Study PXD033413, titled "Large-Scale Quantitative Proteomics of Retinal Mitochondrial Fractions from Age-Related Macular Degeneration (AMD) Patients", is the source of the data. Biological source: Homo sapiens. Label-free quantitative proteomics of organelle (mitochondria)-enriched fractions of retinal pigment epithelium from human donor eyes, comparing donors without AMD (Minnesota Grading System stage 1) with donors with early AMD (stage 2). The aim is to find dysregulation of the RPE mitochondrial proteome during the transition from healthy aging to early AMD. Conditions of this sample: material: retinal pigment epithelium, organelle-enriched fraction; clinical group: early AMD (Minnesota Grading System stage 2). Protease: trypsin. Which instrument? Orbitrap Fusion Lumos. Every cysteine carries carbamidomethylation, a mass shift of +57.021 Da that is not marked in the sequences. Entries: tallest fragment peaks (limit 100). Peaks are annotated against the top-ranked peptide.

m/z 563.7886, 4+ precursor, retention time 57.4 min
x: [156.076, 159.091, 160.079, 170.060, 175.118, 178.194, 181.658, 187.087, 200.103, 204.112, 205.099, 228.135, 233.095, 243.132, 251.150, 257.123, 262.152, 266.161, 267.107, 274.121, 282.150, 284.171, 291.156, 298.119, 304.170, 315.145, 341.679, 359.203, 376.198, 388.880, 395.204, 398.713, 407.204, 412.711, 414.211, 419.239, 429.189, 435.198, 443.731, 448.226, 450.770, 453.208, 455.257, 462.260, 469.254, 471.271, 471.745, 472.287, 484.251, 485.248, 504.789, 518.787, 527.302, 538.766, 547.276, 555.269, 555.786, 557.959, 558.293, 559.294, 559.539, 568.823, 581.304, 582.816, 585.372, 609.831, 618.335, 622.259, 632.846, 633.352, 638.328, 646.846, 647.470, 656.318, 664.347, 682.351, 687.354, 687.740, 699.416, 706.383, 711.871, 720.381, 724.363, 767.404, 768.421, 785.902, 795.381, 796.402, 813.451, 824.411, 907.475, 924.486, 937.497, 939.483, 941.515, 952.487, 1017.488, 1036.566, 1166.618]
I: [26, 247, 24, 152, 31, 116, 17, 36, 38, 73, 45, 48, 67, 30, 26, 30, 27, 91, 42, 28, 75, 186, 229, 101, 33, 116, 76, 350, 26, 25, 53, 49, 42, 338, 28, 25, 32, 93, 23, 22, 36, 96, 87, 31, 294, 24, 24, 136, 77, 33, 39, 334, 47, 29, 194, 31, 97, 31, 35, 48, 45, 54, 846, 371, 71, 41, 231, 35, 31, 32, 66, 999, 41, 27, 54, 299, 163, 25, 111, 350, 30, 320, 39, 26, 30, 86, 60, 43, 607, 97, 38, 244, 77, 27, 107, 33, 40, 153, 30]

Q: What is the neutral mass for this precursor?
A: The m/z less the proton mass (1.00728), all multiplied by 4, is 2251.125 Da.

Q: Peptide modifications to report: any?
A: No.

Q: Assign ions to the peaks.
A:
284.17  y2
484.25  y4
581.30  y5
291.16  y5++
682.35  y6
341.68  y6++
1017.49  y9
559.29  b5
687.35  b6
824.41  b7
412.71  b7++
937.50  b8
469.25  b8++
1036.57  b9
518.79  b9++
582.82  b10++
388.88  b10+++
618.34  b11++
646.85  b12++
720.38  b13++
785.90  b14++
266.16  y2-H2O
395.20  y3-H2O
282.15  y5-H2O++
664.35  y6-H2O
795.38  y7-H2O
638.33  b12-NH3++
711.87  b13-NH3++
559.54  precursor-NH3++++
200.10  internal AQ
205.10  internal MT-CO
228.14  internal VQ
233.10  internal MT
251.15  internal HL
257.12  internal QAG
267.11  internal EH
435.20  internal PAEH

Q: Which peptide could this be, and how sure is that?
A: RFPSAQHLVQAGFMTPAEHK, 0.99
Further peaks fit a co-eluting peptide: WQNNLLPSR (2+, m/z 564.30): y1 175.12, y2 262.15, b2 315.15, y3 359.20, b3 429.19, y4 472.29, y5 585.37, b5 656.32, y6 699.42, y8 941.52